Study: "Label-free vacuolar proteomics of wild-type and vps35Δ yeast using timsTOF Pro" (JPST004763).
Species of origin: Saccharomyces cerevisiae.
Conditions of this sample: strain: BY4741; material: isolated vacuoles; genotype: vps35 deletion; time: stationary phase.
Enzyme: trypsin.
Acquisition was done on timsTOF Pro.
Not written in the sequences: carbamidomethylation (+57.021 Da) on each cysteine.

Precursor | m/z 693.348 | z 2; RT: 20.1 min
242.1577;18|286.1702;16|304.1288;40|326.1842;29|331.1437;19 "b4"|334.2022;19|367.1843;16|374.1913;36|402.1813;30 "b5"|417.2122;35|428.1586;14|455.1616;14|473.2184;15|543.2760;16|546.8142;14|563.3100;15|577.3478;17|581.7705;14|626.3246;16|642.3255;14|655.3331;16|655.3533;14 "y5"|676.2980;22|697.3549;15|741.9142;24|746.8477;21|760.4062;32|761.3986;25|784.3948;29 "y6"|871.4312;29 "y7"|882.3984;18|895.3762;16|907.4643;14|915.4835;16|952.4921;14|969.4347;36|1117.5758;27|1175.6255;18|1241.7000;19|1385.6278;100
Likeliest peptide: GMAAAISEGYLFR - 90%
Modifications: none
Theoretical neutral mass: 1384.6809 Da
Intensity explained: 13%
Bond coverage: 5 of 12
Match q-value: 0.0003
From protein: Uncharacterized protein YJL132W (YJL132W, P47014)
Position in protein: 223-235
Protein's organism: Saccharomyces cerevisiae
Measured neutral mass: 1384.681 Da
Order taken from the database: G1-A4, G9-R13